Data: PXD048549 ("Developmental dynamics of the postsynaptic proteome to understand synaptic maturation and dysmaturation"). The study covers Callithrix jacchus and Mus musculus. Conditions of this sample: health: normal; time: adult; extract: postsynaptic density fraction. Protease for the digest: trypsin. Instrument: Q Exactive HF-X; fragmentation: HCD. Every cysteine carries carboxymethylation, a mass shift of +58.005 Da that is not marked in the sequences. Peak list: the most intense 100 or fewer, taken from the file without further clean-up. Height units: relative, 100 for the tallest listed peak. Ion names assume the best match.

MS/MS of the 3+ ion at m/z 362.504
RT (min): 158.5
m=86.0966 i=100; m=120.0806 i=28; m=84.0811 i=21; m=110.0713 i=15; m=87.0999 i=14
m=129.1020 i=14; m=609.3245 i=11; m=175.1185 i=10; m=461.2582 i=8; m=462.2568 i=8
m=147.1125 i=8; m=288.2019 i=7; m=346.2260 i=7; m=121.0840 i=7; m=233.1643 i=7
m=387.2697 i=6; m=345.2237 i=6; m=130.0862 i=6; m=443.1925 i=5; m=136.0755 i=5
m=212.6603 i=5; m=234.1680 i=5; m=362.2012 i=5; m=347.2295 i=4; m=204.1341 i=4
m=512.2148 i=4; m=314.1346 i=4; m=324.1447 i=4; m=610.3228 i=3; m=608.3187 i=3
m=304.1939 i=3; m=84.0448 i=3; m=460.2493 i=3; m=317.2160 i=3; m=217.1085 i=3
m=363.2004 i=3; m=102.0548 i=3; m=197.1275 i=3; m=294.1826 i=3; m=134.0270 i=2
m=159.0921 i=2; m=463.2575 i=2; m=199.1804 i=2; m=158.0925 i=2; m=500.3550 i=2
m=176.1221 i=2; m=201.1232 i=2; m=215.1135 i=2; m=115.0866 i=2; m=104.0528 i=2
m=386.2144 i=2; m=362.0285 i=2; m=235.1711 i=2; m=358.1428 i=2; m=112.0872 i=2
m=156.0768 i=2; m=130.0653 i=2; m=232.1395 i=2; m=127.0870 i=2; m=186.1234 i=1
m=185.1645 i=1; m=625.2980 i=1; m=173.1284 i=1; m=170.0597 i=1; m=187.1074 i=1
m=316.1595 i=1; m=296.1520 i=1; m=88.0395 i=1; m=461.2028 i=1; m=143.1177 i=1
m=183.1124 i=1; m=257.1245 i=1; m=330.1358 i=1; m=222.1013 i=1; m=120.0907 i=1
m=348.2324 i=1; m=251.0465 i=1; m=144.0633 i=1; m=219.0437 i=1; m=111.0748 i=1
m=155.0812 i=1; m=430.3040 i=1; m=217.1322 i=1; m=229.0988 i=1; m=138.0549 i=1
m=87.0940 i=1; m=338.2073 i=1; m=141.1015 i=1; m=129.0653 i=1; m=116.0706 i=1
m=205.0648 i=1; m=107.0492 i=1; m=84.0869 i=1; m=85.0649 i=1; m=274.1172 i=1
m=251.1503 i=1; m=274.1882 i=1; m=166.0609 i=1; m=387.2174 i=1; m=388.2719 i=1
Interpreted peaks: y1 = 147.1125, y2 = 294.1826, y4 = 512.2148, y5 = 625.2980, b2 = 324.1447, b3 = 461.2028, b5^2 = 316.1595, y1-H2O = 129.1020, y1-NH3 = 130.0862, b3-H2O = 443.1925, b3-H2O^2 = 222.1013, a2 = 296.1520, int. GC = 219.0437, int. HL = 251.1503, imm. K-NH3 = 84.0811, imm. L/I = 86.0966, imm. H = 110.0713, imm. F = 120.0806, imm. W = 159.0921, imm. L/I iso1 = 87.0999, imm. H iso1 = 111.0748, imm. F iso1 = 121.0840
Candidate sequences:
* HWHLGCFK | high, 99%
Modified residues: only the fixed ones
Calculated monoisotopic mass: 1084.4913 Da
Intensity explained: 54%
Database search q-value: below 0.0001
Observed mass: 1084.490 Da
Residues whose order the peaks leave open: H1-W2